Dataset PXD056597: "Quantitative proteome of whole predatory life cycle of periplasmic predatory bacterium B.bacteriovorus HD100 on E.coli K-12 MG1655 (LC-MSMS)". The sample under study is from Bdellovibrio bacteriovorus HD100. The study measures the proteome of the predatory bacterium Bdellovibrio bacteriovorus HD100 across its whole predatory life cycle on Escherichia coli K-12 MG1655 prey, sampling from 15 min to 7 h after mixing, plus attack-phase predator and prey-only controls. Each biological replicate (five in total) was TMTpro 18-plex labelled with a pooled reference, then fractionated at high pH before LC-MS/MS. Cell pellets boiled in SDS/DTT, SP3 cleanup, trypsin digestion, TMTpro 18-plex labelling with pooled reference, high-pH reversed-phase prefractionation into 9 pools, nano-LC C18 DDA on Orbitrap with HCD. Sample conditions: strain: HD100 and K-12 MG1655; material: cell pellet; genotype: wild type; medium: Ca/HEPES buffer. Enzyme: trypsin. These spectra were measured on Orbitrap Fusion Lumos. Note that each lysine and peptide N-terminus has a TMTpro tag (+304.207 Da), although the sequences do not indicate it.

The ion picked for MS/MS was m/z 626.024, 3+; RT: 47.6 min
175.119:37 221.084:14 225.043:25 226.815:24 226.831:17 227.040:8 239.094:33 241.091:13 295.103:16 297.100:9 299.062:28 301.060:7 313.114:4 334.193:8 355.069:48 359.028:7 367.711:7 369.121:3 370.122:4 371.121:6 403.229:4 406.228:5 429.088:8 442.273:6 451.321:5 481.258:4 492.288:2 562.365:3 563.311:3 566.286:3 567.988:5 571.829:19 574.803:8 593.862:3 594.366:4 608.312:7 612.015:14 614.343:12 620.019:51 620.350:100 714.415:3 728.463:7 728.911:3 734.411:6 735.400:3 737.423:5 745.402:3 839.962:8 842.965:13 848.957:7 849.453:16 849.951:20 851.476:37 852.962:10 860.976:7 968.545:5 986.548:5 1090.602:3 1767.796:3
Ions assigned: 175.119 is y1 | 367.711 is b4++ | 403.229 is y3 | 562.365 is b2 | 563.311 is y9-NH3++ | 566.286 is b7-NH3++ | 571.829 is y9++ | 574.803 is b7++ | 620.019 is precursor-H2O+++ | 620.350 is precursor-NH3+++ | 728.463 is y6 | 728.911 is b10-NH3++ | 734.411 is b4 | 737.423 is b10++ | 842.965 is b12-NH3++ | 851.476 is b12++ | 968.545 is y8-H2O | 986.548 is y8
Top hit: TRGDREEIIVIDR
Conf.: 99%
Theoretical neutral mass: 1875.0499 Da | Intensity explained: 42% | Cleavages seen: 6 of 12 | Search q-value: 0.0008 | Species: Bdellovibrio bacteriovorus | Neutral mass: 1875.050 Da